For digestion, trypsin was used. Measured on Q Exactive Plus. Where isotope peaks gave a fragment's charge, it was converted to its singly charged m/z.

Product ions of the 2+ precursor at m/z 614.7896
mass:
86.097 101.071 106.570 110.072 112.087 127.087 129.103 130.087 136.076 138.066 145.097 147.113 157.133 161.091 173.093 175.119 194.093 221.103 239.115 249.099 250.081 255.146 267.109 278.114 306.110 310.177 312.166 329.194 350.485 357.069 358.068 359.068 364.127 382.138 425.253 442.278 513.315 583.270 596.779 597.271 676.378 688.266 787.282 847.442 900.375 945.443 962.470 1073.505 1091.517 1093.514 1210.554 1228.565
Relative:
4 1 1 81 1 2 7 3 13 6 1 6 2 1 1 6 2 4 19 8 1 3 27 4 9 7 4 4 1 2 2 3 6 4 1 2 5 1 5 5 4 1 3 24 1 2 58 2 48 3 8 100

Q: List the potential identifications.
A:
1) HEDGNYALGPR (confidence 99%)

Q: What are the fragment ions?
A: {"175.119": "y1 +R", "329.194": "y3 +GP", "442.278": "y4 +L", "513.315": "y5 +A", "676.378": "y6 +Y", "847.442": "y8 +GN", "962.470": "y9 +D", "1091.517": "y10 +E", "267.109": "b2 +HE", "382.138": "b3 +D", "255.146": "y2-NH3", "312.166": "y3-NH3", "425.253": "y4-NH3", "945.443": "y9-NH3", "1073.505": "y10-H2O", "249.099": "b2-H2O", "364.127": "b3-H2O", "239.115": "a2", "1228.565": "parent", "278.114": "internal-NY", "86.097": "imm L/I", "110.072": "imm H", "112.087": "imm R-NH3", "136.076": "imm Y"}